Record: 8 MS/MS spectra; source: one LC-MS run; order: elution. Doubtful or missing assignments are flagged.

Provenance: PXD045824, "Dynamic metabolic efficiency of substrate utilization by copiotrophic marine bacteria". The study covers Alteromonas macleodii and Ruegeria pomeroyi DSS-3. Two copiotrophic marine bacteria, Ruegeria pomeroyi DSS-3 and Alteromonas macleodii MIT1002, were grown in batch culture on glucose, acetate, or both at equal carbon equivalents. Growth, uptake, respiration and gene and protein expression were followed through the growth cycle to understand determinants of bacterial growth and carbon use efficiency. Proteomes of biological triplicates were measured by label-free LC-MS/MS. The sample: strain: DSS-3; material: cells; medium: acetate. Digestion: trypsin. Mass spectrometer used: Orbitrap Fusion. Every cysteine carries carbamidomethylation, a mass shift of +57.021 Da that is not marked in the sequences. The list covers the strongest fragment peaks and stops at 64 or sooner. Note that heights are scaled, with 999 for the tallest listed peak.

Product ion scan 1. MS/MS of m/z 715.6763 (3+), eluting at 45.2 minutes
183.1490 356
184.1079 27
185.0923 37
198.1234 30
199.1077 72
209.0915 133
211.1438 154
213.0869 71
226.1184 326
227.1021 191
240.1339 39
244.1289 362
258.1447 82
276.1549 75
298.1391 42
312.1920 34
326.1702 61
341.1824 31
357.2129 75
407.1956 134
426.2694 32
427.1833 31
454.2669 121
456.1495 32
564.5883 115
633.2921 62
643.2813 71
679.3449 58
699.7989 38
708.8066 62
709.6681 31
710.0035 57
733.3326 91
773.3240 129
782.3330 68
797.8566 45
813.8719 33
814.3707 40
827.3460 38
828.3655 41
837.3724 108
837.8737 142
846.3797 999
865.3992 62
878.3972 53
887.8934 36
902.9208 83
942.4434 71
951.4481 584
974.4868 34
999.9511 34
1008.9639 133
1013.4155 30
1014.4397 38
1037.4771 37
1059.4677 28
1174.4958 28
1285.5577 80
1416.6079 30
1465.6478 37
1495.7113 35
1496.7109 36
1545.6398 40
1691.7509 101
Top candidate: no reliable match

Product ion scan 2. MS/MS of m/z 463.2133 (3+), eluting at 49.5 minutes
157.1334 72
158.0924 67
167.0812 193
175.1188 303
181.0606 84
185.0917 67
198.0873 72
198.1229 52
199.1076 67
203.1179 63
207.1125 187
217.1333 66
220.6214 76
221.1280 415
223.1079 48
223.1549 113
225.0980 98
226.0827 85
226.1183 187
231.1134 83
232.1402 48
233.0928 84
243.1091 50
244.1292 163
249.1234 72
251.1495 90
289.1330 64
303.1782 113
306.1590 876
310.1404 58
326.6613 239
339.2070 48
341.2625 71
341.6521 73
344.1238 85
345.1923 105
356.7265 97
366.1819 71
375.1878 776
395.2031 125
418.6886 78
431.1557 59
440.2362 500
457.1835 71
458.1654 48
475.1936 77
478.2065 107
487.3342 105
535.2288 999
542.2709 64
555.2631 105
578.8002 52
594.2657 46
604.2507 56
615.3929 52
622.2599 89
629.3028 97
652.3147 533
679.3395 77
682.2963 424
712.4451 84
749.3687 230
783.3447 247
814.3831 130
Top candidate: no confident match
A peptide near this m/z would explain some peaks: QNYSFPPDHGAR (3+, m/z 463.55): y1 175.1188, b2 243.1091, y3 303.1782, y4 440.2362, y5 555.2631, y6 652.3147, y7 749.3687

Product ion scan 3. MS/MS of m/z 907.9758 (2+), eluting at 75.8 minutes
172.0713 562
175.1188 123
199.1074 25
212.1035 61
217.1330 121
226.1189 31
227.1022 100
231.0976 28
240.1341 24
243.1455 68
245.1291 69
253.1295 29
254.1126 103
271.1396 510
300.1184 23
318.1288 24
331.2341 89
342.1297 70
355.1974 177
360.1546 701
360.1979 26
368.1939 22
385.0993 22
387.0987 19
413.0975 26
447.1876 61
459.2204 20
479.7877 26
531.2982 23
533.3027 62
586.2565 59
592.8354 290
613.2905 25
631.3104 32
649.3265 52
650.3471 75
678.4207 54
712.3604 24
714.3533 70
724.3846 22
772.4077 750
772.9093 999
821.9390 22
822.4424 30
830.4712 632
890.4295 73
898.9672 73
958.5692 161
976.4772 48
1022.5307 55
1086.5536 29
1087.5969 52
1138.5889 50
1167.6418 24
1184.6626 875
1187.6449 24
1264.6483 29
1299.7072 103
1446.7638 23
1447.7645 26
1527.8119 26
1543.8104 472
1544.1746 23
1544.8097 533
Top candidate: no peptide assigned
A peptide near this m/z would explain some peaks: NGVPFDPEKPTVTSGIR (2+, m/z 907.47): b2 172.0713, y1 175.1188, b3 271.1396, b4 368.1939, y5 533.3027, y8 830.4712, y9 958.5692, y11 1184.6626, y13 1446.7638, y14 1543.8104

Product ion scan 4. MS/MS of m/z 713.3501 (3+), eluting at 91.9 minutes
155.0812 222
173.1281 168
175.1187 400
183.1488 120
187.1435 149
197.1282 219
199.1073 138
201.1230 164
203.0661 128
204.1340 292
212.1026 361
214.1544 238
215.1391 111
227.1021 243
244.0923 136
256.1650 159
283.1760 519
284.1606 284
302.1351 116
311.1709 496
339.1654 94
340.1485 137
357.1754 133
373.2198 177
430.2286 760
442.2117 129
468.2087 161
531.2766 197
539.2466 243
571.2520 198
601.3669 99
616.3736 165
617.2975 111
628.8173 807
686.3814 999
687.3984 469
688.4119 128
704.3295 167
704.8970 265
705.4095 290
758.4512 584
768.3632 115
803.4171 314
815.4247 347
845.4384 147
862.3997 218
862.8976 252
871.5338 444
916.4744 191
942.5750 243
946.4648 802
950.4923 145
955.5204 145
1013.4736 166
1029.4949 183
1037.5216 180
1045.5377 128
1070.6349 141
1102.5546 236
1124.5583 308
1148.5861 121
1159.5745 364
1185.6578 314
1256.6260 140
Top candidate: no peptide assigned
A peptide near this m/z would explain some peaks: QLDQALAATGVLAR (2+, m/z 713.90): y1 175.1187, b3 357.1754, y6 616.3736, y8 758.4512, y9 871.5338, y10 942.5750, y11 1070.6349, y12 1185.6578

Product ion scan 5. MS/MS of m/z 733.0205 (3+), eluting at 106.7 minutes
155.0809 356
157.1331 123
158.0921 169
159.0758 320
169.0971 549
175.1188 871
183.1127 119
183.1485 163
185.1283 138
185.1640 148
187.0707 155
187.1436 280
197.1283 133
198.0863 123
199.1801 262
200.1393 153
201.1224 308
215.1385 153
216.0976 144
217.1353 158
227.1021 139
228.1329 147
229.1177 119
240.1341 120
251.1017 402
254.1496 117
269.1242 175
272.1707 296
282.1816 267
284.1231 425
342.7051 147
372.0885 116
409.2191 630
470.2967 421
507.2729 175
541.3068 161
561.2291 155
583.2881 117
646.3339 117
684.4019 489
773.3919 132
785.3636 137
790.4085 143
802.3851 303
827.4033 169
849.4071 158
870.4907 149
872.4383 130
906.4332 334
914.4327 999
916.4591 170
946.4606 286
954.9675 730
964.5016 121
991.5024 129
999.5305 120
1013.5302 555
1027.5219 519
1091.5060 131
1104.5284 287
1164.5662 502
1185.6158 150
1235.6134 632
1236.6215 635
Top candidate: unidentified
A peptide near this m/z would explain some peaks: ASQPGEYNIAHLSGVFDYAR (3+, m/z 732.35): b2 159.0758, y1 175.1188, y3 409.2191, y7 827.4033, y8 914.4327, y9 1027.5219, y11 1235.6134

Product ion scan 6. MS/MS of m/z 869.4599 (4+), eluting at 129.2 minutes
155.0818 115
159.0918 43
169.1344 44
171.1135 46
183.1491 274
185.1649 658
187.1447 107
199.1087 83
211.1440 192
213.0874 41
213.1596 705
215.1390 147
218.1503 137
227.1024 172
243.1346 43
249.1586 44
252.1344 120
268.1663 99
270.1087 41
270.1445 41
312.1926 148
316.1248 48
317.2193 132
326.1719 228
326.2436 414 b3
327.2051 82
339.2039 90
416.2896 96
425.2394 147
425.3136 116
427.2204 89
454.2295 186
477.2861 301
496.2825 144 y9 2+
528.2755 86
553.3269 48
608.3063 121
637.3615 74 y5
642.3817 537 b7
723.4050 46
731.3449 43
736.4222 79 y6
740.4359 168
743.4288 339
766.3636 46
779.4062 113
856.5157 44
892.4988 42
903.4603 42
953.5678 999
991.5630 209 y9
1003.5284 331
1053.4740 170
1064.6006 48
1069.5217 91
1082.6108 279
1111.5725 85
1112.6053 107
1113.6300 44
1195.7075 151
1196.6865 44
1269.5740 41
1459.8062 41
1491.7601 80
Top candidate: ILVTGGTGSFGTRFISRVLQDYDPSAVIVYSR
Match probability: 0.60
Competing matches: none in contention

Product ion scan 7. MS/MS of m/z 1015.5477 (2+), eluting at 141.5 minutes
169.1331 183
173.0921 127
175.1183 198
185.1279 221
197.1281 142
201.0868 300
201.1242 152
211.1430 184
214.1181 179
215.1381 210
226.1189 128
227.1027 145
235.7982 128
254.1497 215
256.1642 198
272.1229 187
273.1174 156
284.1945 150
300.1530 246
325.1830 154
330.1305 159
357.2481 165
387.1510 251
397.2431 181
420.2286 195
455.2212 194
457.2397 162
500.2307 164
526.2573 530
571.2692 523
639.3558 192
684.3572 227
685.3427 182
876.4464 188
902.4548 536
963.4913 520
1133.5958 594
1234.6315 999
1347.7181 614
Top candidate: unidentified

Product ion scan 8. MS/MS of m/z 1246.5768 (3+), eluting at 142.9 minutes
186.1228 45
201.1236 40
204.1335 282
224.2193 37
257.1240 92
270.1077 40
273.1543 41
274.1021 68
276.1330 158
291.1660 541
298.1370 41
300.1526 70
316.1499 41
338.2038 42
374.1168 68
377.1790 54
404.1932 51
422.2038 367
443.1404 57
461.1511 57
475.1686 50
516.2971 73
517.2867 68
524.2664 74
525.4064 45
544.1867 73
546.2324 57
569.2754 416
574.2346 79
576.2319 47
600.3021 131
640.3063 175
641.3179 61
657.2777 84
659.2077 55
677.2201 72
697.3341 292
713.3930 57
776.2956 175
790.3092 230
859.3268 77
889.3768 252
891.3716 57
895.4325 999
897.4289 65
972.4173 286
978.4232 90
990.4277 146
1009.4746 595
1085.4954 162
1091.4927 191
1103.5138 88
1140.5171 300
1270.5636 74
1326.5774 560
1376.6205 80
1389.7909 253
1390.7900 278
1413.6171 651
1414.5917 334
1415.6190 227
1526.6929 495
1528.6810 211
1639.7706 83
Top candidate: unknown